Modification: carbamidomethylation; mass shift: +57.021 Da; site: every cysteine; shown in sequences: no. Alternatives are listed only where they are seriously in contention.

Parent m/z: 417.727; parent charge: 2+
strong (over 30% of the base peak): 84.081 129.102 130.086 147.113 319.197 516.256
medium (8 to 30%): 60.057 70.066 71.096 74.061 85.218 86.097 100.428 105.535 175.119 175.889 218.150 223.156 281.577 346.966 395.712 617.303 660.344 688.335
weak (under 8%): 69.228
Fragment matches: 70.066 Imm-P, 74.061 Imm-T, 84.081 Imm-K-NH3, 129.102 y1-H2O, 130.086 y1-NH3, 147.113 y1, 218.150 y2, 319.197 y3, 516.256 b4, 617.303 b5, 660.344 a6, 688.335 b6
Likeliest peptide: RPFDTAK [secure, 98%]
PTMs: none
Calculated mass: 833.4396 Da
Intensity explained: 79%
Bond coverage: 3 of 6
Organism: Bacillus atrophaeus

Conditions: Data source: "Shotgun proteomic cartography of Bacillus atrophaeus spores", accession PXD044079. Taxon: Bacillus atrophaeus ATCC 9372. Recorded for this sample: strain: ATCC 9372; material: spores; extract: SDS-PAGE single band, trypsin digest. The protease used was trypsin. Instrument: Q Exactive HF.